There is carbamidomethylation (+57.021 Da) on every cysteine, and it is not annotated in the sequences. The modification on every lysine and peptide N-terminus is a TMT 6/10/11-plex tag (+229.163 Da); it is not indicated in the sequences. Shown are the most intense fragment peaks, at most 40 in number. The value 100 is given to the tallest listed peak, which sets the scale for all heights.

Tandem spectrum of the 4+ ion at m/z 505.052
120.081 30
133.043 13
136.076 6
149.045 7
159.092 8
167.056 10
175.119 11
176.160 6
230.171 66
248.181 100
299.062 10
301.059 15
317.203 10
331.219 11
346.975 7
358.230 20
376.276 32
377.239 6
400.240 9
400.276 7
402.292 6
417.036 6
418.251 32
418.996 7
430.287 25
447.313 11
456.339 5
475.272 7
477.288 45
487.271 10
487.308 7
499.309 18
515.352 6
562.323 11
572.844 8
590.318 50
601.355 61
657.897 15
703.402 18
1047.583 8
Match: SICLLGSLQFHRK [99%]
Intensity explained: 49%; Protein match: Regulator of G-protein signaling 7-binding protein (Rgs7bp, Q8BQP9); Stretches of unproven order: S7-R12
Peak annotations:
120.081,imm. F
133.043,imm. C(cam)
230.171,cleaved tag
317.203,b1
376.276,y1
400.240,y4-NH3^2
402.292,a2
430.287,b2
515.352,y2-NH3
562.323,a3
572.844,y7^2
590.318,b3
601.355,y8^2
657.897,y9^2
703.402,b4

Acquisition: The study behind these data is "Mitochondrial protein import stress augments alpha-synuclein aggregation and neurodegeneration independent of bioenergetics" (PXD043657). The biological source of the sample is Mus musculus. Experimental condition: material: spinal cord, Triton X-100 insoluble fraction; extract: 0.5% Triton X-100 insoluble fraction. Proteins were subjected to digestion with trypsin. The instrument in this experiment was Orbitrap Fusion Lumos.